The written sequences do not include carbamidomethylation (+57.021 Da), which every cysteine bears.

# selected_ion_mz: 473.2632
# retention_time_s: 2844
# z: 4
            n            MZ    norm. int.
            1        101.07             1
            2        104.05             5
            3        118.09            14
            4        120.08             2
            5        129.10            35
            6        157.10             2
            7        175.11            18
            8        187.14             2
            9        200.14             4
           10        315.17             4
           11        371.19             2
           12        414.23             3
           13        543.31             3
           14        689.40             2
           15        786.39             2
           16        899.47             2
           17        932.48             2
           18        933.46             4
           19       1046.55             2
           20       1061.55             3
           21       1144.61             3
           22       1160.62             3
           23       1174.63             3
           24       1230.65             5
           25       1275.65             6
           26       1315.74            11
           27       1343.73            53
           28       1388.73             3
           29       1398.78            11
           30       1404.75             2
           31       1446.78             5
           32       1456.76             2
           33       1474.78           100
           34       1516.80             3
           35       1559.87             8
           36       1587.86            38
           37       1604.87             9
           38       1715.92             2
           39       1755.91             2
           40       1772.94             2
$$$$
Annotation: 118.09 y1+; 175.11 y2+; 1144.61 y11+; 200.14 b2+; 315.17 b3+; 414.23 b4+; 689.40 b6+; 932.48 b9+; 1230.65 b12+; 1343.73 b13+; 1474.78 b14+; 1587.86 b15+; 1715.92 b16+; 1772.94 b17+; 157.10 y2-H2O+; 1456.76 b14-H2O+; 1755.91 b17-NH3+; 1315.74 a13+; 1446.78 a14+; 1559.87 a15+; 104.05 imm M; 120.08 imm F
First choice: AKDVKFGADARALMLQGV (near certain)
Mods: none
Formula: C83H140N24O24S
Theoretical neutral mass: 1889.0193 Da
Precursor error: +2.3 ppm
Intensity explained: 75%
Protein: 60 kDa heat shock protein, mitochondrial (HSPD1, P10809)
Position in protein: 27-44
Residues the ladder does not order: A1-K2, K5-F6, A8-D9, A10-A12

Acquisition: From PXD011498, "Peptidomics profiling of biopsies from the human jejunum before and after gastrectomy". Sample origin: Homo sapiens. Which protease was used? None; the peptides were measured undigested. Acquisition instrument: Q Exactive.